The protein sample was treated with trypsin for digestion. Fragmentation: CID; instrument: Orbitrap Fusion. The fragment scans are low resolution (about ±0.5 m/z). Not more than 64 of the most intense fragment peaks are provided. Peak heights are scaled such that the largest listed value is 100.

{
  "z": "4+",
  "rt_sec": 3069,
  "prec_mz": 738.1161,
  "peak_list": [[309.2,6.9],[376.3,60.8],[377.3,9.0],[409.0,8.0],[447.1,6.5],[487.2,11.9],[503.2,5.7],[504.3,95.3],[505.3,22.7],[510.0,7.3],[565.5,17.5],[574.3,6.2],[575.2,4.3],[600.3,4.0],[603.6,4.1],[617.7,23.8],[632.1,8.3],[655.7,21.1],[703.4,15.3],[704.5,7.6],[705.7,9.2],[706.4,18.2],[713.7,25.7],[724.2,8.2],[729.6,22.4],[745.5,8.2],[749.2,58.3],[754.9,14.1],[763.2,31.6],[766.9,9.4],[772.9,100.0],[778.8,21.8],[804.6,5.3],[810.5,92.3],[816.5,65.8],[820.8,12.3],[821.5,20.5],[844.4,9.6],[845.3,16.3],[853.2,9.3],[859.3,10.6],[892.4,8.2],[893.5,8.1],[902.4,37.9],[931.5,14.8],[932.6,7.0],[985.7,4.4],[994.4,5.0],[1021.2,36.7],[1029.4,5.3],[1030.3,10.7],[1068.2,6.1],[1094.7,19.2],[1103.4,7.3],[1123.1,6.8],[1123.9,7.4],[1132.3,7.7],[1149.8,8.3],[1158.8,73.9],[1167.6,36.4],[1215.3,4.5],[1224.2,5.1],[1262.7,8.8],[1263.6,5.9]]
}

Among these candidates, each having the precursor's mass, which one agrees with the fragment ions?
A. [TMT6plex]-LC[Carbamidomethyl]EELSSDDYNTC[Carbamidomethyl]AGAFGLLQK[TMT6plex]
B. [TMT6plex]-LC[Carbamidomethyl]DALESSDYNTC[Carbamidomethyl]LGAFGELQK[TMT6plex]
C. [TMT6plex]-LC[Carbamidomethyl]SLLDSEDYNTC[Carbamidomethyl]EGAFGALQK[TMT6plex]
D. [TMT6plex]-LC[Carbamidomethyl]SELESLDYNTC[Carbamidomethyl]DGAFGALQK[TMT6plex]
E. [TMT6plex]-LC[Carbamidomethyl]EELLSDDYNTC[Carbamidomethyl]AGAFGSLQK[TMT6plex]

C; [TMT6plex]-LC[Carbamidomethyl]SLLDSEDYNTC[Carbamidomethyl]EGAFGALQK[TMT6plex].

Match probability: 0.99
Explained peaks: 504.3 [y2] | 816.5 [b5] | 376.3 [y1] | 902.4 [y14²⁺] | 763.2 [y12²⁺] | 505.3 [y2+i] | 703.4 [b4] | 931.5 [b6] | 820.8 [b12²⁺] | 844.4 [y13²⁺] | 377.3 [y1+i] | 1262.7 [b9] | 632.1 [b9²⁺] | 1149.8 [y9] | 745.5 [y5] | 704.5 [b4+i] | 1123.9 [y18²⁺] | 932.6 [b6+i] | 309.2 [y3²⁺] | 574.3 [b8²⁺] | 1263.6 [b9+i] | 503.2 [b2] | 1224.2 [y20²⁺]